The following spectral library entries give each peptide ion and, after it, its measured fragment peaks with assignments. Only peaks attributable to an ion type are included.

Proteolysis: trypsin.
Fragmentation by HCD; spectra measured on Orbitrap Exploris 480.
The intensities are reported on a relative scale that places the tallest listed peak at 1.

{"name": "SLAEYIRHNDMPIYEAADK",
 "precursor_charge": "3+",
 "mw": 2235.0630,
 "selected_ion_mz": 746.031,
 "mass": [129.102,130.086,136.076,147.113,173.128,201.087,201.123,262.139,272.160,293.113,333.177,364.150,404.213,453.732,533.256,600.294,665.814,696.320,809.403,836.910,906.456,918.440,918.941,982.962,1009.972,1018.480,1018.980,1037.496,1199.577,1330.620],
 "I": [0.089,0.054,0.058,0.103,1.000,0.052,0.359,0.120,0.095,0.042,0.086,0.050,0.128,0.055,0.070,0.241,0.059,0.168,0.052,0.054,0.264,0.097,0.149,0.109,0.042,0.277,0.399,0.089,0.052,0.047],
 "annotation": ["y1-H2O","y1-NH3","imm. Y","y1","a2","int(AE)","b2","y2","b3","int(EY)","y3","int(AEY)","y4","y8++","y5","b10++","b11++","y6","y7","y14++","y8","y15++","y15++ 13C","y16++","y17-NH3++","y17++","y17++ 13C","y9","b10","b11"]}
Estimated probability: 99%

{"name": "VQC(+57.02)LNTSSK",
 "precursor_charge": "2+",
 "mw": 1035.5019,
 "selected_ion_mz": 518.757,
 "mass": [129.102,130.086,133.043,147.113,200.139,211.108,216.098,216.134,228.134,234.145,246.127,274.121,289.096,321.177,388.165,404.213,422.225,460.218,489.210,536.268,632.328,649.352,791.375,792.359,809.382,920.414,937.440],
 "I": [0.100,0.050,0.063,0.089,0.063,0.212,0.063,0.039,0.381,0.145,0.070,0.070,0.031,0.164,0.140,0.034,0.173,0.357,0.043,0.288,0.029,0.280,0.065,0.085,1.000,0.294,0.104],
 "annotation": ["y1-H2O","y1-NH3","imm. C(cam)","y1","a2","b2-NH3","int(NT)","y2-H2O","b2","y2","int(C(+57.02)L-CO)","int(C(+57.02)L)","int(QC(+57.02))","y3","b3","y4-H2O","y4","y8-H2O++","int(C(+57.02)LNT)","y5","y6-NH3","y6","y7-H2O","y7-NH3","y7","y8-NH3","y8"]}
Estimated probability: 99%